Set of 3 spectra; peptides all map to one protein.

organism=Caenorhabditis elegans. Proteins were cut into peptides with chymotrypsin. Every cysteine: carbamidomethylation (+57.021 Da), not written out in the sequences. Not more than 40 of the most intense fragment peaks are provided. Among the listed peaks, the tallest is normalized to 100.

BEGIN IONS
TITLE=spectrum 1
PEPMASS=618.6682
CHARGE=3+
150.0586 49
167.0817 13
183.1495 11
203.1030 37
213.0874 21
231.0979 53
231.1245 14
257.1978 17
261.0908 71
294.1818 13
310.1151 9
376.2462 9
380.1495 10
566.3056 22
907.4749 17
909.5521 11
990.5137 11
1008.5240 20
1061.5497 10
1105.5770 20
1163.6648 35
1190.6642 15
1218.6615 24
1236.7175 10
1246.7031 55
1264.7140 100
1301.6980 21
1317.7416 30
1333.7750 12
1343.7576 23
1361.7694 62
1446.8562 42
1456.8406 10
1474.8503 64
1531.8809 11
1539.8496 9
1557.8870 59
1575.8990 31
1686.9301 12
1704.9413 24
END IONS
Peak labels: y1 +M at 150.0586; y3 +TE at 380.1495; b2 +KK at 257.1978; b5 +HGD at 566.3056; b10 at 1163.6648; b11 +T at 1264.7140; b12 +P at 1361.7694; b13 +I at 1474.8503; b14 +T at 1575.8990; b15 +E at 1704.9413; y2-H2O at 261.0908; b3-H2O at 376.2462; b11-H2O at 1246.7031; b12-H2O at 1343.7576; b13-H2O at 1456.8406; b14-H2O at 1557.8870; b15-H2O at 1686.9301; a11 at 1236.7175; a12 at 1333.7750; a13 at 1446.8562; int. TE-CO at 203.1030; int. TE-H2O at 213.0874; int. TE at 231.0979; int. HGD at 310.1151
Peptide matches:
#1 KKHGDKRVVDTPITEM, probability 99%

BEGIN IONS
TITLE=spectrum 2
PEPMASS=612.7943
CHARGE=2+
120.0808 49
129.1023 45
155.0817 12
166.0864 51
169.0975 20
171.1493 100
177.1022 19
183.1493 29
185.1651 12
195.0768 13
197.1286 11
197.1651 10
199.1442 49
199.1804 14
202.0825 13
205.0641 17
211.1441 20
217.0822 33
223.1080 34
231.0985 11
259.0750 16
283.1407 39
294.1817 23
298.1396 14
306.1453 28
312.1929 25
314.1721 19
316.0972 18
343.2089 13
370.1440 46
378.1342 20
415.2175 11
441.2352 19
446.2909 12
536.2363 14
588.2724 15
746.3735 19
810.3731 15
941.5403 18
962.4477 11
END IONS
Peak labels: y1 +F at 166.0864; y2 +G at 223.1080; y3 +M[Oxidation] at 370.1440; y7 at 810.3731; b2 +VV at 199.1442; b3 +D at 314.1721; b4 +T at 415.2175; y3-CH4SO at 306.1453; y5-CH4SO at 536.2363; y7-CH4SO at 746.3735; y9-CH4SO at 962.4477; a2 at 171.1493; int. TPI-H2O at 294.1817; int. TPI at 312.1929; int. TEM[Oxidation] at 378.1342; int. PITE at 441.2352; int. PITEM[Oxidation] at 588.2724; immonium F at 120.0808
Peptide matches:
#1 VVDTPITEM[Oxidation]GF, probability 99%

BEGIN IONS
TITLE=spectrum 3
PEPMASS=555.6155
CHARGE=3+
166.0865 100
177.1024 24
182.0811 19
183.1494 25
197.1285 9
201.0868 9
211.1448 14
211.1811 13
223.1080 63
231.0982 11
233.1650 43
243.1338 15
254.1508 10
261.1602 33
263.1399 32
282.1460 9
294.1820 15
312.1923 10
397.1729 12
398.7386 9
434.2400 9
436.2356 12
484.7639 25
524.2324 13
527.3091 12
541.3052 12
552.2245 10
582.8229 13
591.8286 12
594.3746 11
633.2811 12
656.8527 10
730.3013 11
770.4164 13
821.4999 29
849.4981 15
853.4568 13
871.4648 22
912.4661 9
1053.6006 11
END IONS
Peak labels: y1 +F at 166.0865; y2 +G at 223.1080; b7 at 770.4164; b8 +T at 871.4648; b8 2+ at 436.2356; b9 2+ +P at 484.7639; b10 2+ +I at 541.3052; b11 2+ +T at 591.8286; b8-H2O at 853.4568; b11-H2O 2+ at 582.8229; int. TPI-H2O at 294.1820; int. TPI at 312.1923
Peptide matches:
#1 GDKRVVDTPITEMGF, probability 99%

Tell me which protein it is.
Pyruvate dehydrogenase E1 component subunit beta, mitochondrial (pdhb-1, O44451).

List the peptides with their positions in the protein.
KKHGDKRVVDTPITEM (67-82), GDKRVVDTPITEMGF (70-84), VVDTPITEMGF (74-84).

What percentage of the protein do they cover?
5%, that is 18 of 352 residues.